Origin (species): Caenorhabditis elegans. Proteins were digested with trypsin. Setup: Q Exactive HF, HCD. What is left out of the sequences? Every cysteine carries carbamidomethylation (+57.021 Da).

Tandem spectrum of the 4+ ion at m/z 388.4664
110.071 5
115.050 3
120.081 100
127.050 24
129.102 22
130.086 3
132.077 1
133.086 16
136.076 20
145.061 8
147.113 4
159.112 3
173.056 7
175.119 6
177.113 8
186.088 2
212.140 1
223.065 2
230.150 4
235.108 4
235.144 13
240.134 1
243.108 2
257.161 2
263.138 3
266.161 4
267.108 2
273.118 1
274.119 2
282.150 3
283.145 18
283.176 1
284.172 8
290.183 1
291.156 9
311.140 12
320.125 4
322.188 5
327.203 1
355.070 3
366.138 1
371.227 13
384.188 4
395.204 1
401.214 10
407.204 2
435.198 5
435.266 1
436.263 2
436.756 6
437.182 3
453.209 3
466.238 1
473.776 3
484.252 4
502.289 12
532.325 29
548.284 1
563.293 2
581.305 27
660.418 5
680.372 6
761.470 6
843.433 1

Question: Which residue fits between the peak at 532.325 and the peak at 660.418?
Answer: Gap: 128.093 | Match: lysine (K) | Residue mass: 128.095

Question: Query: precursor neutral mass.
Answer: The neutral mass is 1549.836 Da, from (m/z − 1.00728) × 4.

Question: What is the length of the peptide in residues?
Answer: Peptide length = 14 residues.

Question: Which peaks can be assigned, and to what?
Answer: 175.119 y1 +R, 322.188 y2 +F, 532.325 y4 +PI, 660.418 y5 +K, 761.470 y6 +T, 473.776 y8 2+ +GQ, 502.289 y9 2+ +G, 257.161 b2 +KQ, 401.214 b4 +SG, 548.284 b5 +F, 436.263 y7-H2O 2+, 436.756 y7-NH3 2+, 240.134 b2-NH3, 120.081 b2-H2O 2+, 384.188 b4-NH3, 243.108 GGQ internal, 273.118 QSG internal, 327.203 TKP internal

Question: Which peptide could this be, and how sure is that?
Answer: KQSGFGGQTKPIFR - 0.99
Likely co-fragmented peptide: GDFYVPAEHK (3+, m/z 388.19): 147.113 y1, 173.056 b2, 284.172 y2, 320.125 b3, 484.252 y4, 581.305 y5, 680.372 y6, 843.433 y7